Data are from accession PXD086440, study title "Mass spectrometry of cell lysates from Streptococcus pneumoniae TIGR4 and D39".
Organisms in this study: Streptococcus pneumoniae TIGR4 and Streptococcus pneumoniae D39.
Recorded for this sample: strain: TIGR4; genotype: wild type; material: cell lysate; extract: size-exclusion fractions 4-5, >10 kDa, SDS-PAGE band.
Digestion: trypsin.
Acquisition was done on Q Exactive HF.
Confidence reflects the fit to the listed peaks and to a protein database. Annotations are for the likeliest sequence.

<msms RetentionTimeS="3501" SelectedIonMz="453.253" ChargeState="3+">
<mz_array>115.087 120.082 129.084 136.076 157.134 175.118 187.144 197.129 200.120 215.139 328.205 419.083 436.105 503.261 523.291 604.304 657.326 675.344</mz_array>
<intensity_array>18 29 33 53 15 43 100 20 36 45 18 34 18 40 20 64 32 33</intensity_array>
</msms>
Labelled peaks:
y1+	175.12
a2+	187.14
b2-H2O+	197.13
b2+	215.14
y5+	503.26
y6+	604.30
y7-H2O+	657.33
y7+	675.34
Best candidate: TLIAGNIATAEGAR [0.90]
Mods: none | Formula: C57H100N18O20 | Monoisotopic mass: 1356.7361 Da | Intensity explained: 58% | Source protein: Inosine-5'-monophosphate dehydrogenase (guaB, A0A0H2ZNT2) | Position in protein: 277-290 | Taxon: Streptococcus pneumoniae | Precursor neutral mass: 1356.737 Da | Residues the ladder does not order: T1-L2, I3-I7, A10-A13